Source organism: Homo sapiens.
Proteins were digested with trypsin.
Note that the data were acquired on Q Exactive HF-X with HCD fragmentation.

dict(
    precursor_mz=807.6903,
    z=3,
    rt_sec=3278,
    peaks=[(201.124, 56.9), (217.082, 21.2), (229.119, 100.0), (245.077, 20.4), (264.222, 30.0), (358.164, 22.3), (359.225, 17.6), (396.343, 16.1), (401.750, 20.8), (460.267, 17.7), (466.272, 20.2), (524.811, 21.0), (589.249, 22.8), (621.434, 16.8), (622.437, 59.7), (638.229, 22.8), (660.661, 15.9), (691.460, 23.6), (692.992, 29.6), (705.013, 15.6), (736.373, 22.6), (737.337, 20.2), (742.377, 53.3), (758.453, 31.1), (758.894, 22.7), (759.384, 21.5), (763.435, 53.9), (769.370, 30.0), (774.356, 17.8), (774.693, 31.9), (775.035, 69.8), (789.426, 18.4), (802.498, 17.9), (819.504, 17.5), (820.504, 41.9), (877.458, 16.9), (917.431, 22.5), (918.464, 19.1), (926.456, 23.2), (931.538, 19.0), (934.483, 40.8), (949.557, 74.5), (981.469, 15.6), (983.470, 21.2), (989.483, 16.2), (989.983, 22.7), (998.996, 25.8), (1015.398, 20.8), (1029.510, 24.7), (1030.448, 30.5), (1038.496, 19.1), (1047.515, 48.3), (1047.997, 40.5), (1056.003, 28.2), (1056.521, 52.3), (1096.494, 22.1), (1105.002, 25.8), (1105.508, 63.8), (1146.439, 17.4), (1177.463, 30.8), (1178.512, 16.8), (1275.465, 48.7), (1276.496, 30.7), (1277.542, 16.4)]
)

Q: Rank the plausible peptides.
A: IDENS(ph)DK(+4)EMEVEES(ph)PEK(+4)IK(+4)
Match probability: 99%

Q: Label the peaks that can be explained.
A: 201.124 is a2+, 217.082 is int. DE-CO, 229.119 is b2+, 245.077 is int. DE, 264.222 is y2+, 358.164 is b3+, 359.225 is int. PEK(+4), 396.343 is y3+, 524.811 is y9-H3PO4++, 589.249 is b10-H3PO4++, 622.437 is y5+, 638.229 is b10++, 691.460 is y6-H3PO4+, 775.035 is p-H3PO4+++, 789.426 is y6+, 820.504 is y7-H3PO4+, 917.431 is b8-H3PO4+, 918.464 is y7+, 926.456 is y15-H3PO4++, 949.557 is y8-H3PO4+, 983.470 is y16-H3PO4++, 1015.398 is b8+, 1029.510 is y8-H2O+, 1030.448 is b17-H3PO4++, 1047.515 is y8+, 1047.997 is y17-H3PO4++, 1105.508 is y18-H3PO4++, 1146.439 is b9+, 1275.465 is b10+